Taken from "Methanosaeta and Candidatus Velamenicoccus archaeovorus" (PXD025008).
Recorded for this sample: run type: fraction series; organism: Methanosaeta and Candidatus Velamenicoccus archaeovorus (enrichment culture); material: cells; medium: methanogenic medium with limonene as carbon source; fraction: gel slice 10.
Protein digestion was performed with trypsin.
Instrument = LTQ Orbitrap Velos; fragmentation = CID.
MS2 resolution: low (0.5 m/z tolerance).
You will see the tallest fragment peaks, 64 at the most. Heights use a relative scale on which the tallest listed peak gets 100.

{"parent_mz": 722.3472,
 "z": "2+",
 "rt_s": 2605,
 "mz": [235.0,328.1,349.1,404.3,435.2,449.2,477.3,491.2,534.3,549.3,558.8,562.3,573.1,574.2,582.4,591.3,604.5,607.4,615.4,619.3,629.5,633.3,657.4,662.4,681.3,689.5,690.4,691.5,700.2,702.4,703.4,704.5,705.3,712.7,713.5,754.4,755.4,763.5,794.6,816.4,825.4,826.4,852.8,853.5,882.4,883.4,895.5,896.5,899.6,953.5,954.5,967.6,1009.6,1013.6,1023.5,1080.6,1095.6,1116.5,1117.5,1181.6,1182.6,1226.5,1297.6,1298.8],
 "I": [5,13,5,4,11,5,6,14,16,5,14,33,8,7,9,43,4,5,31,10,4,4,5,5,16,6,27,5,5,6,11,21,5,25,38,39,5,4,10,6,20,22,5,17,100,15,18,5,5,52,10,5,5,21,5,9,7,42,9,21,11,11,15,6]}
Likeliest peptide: DVIYAGAYNQMAK (very strong)
Mods: none | Formula: C64H98N16O20S | Intensity explained: 65% | Backbone bonds with an ion: 11 of 12 | Observed mass: 1442.680 Da | Stretches of unproven order: D1-V2
Fragment ions: b3 328.1, y3 349.1, b4 491.2, a5 534.3, y10++ 558.8, b5 562.3, y5 591.3, y11++ 615.4, b6 619.3, a7 662.4, b7 690.4, b7 M+1 691.5, precursor-H2O++ 713.5, y6 754.4, y6 M+1 755.4, y7 825.4, b8 853.5, y8 882.4, y8 M+1 883.4, y9 953.5, y9 M+1 954.5, b9 967.6, b10 1095.6, y10 1116.5, y10 M+1 1117.5, b11 1226.5, b12 1297.6, b12 M+1 1298.8